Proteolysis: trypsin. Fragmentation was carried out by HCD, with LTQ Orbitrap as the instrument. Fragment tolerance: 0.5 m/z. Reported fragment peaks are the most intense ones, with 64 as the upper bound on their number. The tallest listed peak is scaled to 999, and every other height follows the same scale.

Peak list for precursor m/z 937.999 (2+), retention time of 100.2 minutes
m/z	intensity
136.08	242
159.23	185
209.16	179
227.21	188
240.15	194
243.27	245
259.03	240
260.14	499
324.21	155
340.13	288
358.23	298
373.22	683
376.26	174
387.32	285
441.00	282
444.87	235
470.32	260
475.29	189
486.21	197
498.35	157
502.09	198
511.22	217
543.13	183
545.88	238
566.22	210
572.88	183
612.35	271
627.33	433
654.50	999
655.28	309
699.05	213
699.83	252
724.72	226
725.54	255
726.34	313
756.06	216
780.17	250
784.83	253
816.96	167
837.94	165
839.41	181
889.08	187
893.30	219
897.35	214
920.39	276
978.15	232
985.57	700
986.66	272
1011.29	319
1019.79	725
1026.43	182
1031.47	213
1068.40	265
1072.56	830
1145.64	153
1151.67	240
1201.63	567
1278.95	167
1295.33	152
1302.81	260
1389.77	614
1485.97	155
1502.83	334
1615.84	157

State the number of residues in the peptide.
Peptide length = 17 residues.

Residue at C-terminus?
Lysine (K).

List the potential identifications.
VC(cam)LLSTESPYAPSPLLK - high, 99%

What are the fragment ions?
654.50 (y_6) | 1072.56 (y_10) | 985.57 (y_9) | 373.22 (b_3 or y_3) | 1389.77 (y_13) | 1201.63 (y_11) | 260.14 (b_2 or y_2) | 1502.83 (y_14) | 986.66 (y_9+i) | 1302.81 (y_12) | 470.32 (y_4) | 725.54 (y_7) | 243.27 (y_2-17) | 136.08 (imm. Y) | 444.87 (y_8^2) | 486.21 (b_4) | 1615.84 (b_15 or y_15)